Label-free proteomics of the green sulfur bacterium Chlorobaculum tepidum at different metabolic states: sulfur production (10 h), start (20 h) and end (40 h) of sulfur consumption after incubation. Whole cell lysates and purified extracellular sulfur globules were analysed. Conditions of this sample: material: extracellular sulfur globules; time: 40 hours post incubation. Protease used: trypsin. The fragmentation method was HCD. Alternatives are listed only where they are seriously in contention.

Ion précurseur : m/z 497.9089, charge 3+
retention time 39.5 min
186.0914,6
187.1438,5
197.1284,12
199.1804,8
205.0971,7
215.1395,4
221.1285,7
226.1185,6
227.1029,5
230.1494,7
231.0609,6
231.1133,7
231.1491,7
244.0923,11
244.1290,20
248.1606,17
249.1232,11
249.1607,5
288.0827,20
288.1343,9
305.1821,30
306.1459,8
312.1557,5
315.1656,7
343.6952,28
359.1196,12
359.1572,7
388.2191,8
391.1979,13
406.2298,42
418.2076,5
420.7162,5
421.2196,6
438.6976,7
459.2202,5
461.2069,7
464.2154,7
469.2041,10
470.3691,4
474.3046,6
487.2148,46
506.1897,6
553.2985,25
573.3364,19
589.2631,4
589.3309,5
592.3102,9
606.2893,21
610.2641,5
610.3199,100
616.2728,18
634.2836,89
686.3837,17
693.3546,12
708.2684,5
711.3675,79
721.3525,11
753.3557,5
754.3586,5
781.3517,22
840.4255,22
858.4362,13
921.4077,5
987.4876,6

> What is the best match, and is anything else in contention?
{"KDDGAFFTGFTGTK": "confident"}

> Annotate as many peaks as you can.
mz,ion
248.1606,y2
305.1821,y3
406.2298,y4
553.2985,y5
610.3199,y6
711.3675,y7
858.4362,y8
244.1290,b2
359.1572,b3
487.2148,b5
634.2836,b6
781.3517,b7
230.1494,y2-H2O
388.2191,y4-H2O
592.3102,y6-H2O
693.3546,y7-H2O
840.4255,y8-H2O
420.7162,y8-H2O^2
987.4876,y9-H2O
226.1185,b2-H2O
227.1029,b2-NH3
469.2041,b5-H2O
616.2728,b6-H2O
921.4077,b9-H2O
461.2069,b9-H2O^2
459.2202,a5
606.2893,a6
753.3557,a7
205.0971,internal GF
221.1285,internal FT-CO
231.0609,internal DD
231.1133,internal FT-H2O
244.0923,internal DGA
249.1232,internal FT
288.0827,internal DDG
288.1343,internal FTG-H2O
306.1459,internal FTG
359.1196,internal DDGA